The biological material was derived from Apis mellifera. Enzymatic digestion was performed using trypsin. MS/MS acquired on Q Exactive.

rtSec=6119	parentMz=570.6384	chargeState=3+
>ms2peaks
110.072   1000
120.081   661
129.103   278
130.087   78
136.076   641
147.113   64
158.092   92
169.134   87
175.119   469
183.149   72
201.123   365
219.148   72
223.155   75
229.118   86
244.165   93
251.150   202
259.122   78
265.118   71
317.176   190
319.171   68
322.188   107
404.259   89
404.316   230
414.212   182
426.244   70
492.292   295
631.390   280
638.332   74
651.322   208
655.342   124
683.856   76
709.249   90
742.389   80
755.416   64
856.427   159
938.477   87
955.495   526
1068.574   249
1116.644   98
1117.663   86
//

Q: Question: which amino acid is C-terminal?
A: Arginine, R.

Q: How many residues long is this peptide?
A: Number of residues: 14.

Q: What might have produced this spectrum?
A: VEYLHLVNSYGLFR [99%]

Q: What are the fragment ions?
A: y1 at 175.119, y2 at 322.188, y4 at 492.292, y6 at 742.389, y7 at 856.427, y8 at 955.495, y9 at 1068.574, b2 at 229.118, b6 at 755.416, b11²⁺ at 638.332, y1-NH3 at 158.092, y8-NH3 at 938.477, a2 at 201.123, internal-LH-CO at 223.155, internal-LH at 251.150, internal-YLH at 414.212, immonium H at 110.072, immonium F at 120.081, immonium Y at 136.076

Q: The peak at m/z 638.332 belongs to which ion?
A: The signal at m/z 638.332 is annotated b11²⁺: the first 11 residues (VEYLHLVNSYG), charge 2+.

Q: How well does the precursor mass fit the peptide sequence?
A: -0.2 ppm, based on a calculated m/z of 570.6385.